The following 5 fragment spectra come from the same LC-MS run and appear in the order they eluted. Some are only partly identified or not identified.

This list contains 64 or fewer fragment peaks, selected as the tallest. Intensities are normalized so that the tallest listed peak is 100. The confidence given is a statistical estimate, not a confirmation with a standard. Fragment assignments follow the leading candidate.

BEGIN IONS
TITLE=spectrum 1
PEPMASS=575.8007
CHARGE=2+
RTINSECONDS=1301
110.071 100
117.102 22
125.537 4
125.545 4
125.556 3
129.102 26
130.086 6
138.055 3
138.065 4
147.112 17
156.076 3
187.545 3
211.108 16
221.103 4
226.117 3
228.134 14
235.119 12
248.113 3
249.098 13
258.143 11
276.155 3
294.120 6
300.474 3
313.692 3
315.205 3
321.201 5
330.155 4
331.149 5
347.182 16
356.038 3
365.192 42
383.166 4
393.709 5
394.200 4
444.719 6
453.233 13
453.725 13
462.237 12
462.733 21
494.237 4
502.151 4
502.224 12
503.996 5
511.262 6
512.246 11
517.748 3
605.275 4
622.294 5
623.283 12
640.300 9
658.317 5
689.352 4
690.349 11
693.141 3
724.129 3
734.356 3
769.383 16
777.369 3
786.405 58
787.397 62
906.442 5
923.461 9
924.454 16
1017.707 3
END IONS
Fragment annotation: y1 +K at 147.112 | y2 +E at 276.155 | y6 at 689.352 | y7 +P at 786.405 | y7++ at 393.709 | y8 +H at 923.461 | b2 +VQ at 228.134 | b3 +H at 365.192 | b4 +P at 462.237 | y1-H2O at 129.102 | y1-NH3 at 130.086 | y2-H2O at 258.143 | y7-NH3 at 769.383 | y8-NH3 at 906.442 | y8-H2O++ at 453.233 | y8-NH3++ at 453.725 | y9-NH3++ at 517.748 | b2-NH3 at 211.108 | b3-H2O at 347.182 | b9-NH3++ at 494.237 | int(HP) at 235.119 | int(PNGN) at 383.166 | int(PNGNK) at 511.262 | int(PNGNKE) at 640.300 | Imm-H at 110.071
Plausible peptides:
1. VQHPNGNKEK, probability 0.99
PTMs: none; Backbone bonds with an ion: 5 of 9; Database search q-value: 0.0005; Protein: Immunoglobulin heavy constant mu (IGHM, P01871); Protein positions: 90-99; Taxon: Homo sapiens; Order not shown by the fragments: V1-Q2, N5-K8

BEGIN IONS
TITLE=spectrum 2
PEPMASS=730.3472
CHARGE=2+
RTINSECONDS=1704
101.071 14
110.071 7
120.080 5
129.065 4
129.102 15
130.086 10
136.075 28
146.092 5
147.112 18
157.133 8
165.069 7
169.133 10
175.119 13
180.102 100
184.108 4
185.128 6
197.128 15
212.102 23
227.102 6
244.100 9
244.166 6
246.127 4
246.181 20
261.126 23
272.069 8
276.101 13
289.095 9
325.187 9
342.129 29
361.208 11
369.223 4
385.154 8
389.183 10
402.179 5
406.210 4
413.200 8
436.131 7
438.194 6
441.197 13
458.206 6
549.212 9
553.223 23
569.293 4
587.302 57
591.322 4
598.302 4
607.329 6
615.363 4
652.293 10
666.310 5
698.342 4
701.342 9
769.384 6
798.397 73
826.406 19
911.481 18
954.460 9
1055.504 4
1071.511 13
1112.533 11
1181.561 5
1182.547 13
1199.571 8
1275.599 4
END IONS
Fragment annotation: y1 +K at 147.112 | y2 +V at 246.181 | y3 +D at 361.208 | y5 +PE at 587.302 | y6 +N at 701.342 | y7 +P at 798.397 | y8 +L at 911.481 | y9 +C(cam) at 1071.511 | y10 +Q at 1199.571 | b2 +LM(ox) at 261.126 | b3 +Q at 389.183 | b4 +C(cam) at 549.212 | y1-H2O at 129.102 | y1-NH3 at 130.086 | y5-H2O at 569.293 | y10-H2O at 1181.561 | y10-NH3 at 1182.547 | b2-CH4SO at 197.128 | b3-CH4SO at 325.187 | b5-CH4SO at 598.302 | int(PED) at 342.129 | int(QC(cam)L) at 402.179 | int(M(ox)QC(cam)) at 436.131 | int(PNPE) at 438.194 | int(PEDV) at 441.197 | int(PNPED) at 553.223 | int(PNPEDV) at 652.293 | Imm-Q at 101.071
Plausible peptides:
1. LM(ox)QC(cam)LPNPEDVK, probability 0.99
PTMs: oxidation on M2 and carbamidomethylation on C4; Backbone bonds with an ion: 9 of 11; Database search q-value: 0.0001; Protein: C4b-binding protein alpha chain (C4BPA, P04003); Protein positions: 555-566; Taxon: Homo sapiens; Order not shown by the fragments: L1-M2, P8-E9

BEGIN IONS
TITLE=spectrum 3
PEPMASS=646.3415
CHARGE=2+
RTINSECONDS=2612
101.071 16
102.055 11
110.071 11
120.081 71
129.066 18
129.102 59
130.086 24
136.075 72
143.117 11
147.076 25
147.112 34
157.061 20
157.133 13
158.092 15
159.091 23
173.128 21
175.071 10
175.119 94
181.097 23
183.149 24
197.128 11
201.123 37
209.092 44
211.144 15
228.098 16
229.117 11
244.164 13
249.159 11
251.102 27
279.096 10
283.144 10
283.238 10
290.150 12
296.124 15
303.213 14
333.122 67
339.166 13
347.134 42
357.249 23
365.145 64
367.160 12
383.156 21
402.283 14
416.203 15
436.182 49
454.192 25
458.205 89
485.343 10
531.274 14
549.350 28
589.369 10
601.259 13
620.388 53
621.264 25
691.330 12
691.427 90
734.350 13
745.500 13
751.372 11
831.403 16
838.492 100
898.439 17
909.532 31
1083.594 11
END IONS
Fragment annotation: y1 +R at 175.119 | y2 +K at 303.213 | y3 +V at 402.283 | y4 +F at 549.350 | y5 +A at 620.388 | y6 +A at 691.427 | y7 +F at 838.492 | y8 +A at 909.532 | y10 +SS at 1083.594 | b2 +(pyro)-QP at 209.092 | b3 +S at 296.124 | b4 +S at 383.156 | b5 +A at 454.192 | b6 +F at 601.259 | y1-NH3 at 158.092 | b3-NH3 at 279.096 | b4-H2O at 365.145 | b5-H2O at 436.182 | a2 at 181.097 | int(SS-CO) at 147.076 | int(SS-H2O) at 157.061 | int(SS) at 175.071 | int(AFA) at 290.150 | Imm-Q at 101.071 | Imm-F at 120.081
Plausible peptides:
1. (pyro)-QPSSAFAAFVKR, probability 0.99
PTMs: cyclisation to pyroglutamate on the N-terminus; Backbone bonds with an ion: 10 of 11; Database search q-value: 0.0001; Protein: Complement C3 (C3, P01024); Protein positions: 1061-1072; Taxon: Homo sapiens; Order not shown by the fragments: Q1-P2

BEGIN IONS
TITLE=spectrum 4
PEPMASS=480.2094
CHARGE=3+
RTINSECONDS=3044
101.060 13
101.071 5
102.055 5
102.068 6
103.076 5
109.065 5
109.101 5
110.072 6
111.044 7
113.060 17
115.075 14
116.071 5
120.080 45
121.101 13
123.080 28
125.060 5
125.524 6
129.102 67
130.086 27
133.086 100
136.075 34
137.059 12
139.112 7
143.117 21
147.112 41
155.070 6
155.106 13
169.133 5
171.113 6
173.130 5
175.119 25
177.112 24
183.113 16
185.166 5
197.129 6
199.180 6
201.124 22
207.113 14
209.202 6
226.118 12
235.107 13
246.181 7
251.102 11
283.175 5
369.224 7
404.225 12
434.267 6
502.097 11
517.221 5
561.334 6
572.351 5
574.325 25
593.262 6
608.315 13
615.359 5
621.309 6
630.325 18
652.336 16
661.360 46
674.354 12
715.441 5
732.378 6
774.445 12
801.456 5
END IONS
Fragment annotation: no ion series assigned
Plausible peptides: no peptide assigned

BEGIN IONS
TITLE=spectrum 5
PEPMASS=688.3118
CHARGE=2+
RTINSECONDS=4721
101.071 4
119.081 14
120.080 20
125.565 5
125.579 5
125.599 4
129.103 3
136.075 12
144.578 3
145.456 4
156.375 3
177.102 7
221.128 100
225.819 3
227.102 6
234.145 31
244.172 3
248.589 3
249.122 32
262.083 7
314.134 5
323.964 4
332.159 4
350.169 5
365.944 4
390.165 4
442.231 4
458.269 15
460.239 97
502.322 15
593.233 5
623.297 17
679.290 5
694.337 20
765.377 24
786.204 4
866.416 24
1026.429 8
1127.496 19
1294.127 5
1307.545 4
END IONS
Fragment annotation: y2 +SK at 234.145 | y4 +PE at 460.239 | y5 +Y at 623.297 | y6 +A at 694.337 | y7 +A at 765.377 | y8 +T at 866.416 | y10 +TC(cam) at 1127.496 | b2 +TF at 249.122 | b3 +T at 350.169 | y1-H2O at 129.103 | y4-H2O at 442.231 | b3-H2O at 332.159 | b5-H2O at 593.233 | a2 at 221.128 | int(PE) at 227.102 | int(TC(cam)) at 262.083 | int(PES) at 314.134 | int(YPE) at 390.165 | Imm-F at 120.080 | Imm-Y at 136.075
Plausible peptides:
1. TFTC(cam)TAAYPESK, probability 0.99
PTMs: carbamidomethylation on C4; Backbone bonds with an ion: 8 of 11; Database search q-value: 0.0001; Protein: Immunoglobulin heavy constant alpha 1 (IGHA1, P01876); Protein positions: 201-212; Taxon: Homo sapiens; Order not shown by the fragments: T1-F2, P9-E10, S11-K12

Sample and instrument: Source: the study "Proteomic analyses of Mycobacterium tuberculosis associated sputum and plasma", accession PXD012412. Species in the dataset: Mycobacterium tuberculosis and Homo sapiens. Recorded for this sample: material: blood plasma; extract: FASP tryptic digest. Digestion enzyme: trypsin. MS instrument: Q Exactive | fragmentation: HCD.